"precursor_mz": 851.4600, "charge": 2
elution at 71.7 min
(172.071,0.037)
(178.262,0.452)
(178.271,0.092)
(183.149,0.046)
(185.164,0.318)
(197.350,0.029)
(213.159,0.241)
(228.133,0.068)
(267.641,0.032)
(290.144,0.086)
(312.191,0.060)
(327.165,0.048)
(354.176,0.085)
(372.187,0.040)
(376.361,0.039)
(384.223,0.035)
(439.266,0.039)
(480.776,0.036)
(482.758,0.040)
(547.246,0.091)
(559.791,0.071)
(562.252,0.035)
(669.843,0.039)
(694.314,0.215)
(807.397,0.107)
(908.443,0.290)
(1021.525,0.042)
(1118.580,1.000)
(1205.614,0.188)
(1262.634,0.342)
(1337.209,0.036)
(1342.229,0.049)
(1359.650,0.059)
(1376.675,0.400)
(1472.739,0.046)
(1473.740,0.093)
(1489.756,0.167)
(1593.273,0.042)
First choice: LVINGSPITIFQERD
Estimated confidence: almost certain, 99%
Mods: none
Calculated monoisotopic mass: 1700.9097 Da
Bonds covered: 11 of 14
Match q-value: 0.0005
Residues whose order the peaks leave open: L1-V2, Q12-E13, R14-D15
Peak labels:
1118.580	y9
1376.675	y12
1262.634	y11
185.164	a2
908.443	y7
213.159	b2
694.314	y5
1205.614	y10
1489.756	y13
807.397	y6
547.246	y4
290.144	y2
559.791	y9++
228.133	int. IN
312.191	int. PIT
1359.650	y12-NH3
1472.739	y13-NH3
1021.525	y8
372.187	int. INGS
172.071	int. NG
384.223	int. VING

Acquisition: The sample: organism: Papio (baboon). The digestion used trypsin. Fragmentation by HCD; spectra measured on Orbitrap Fusion Lumos.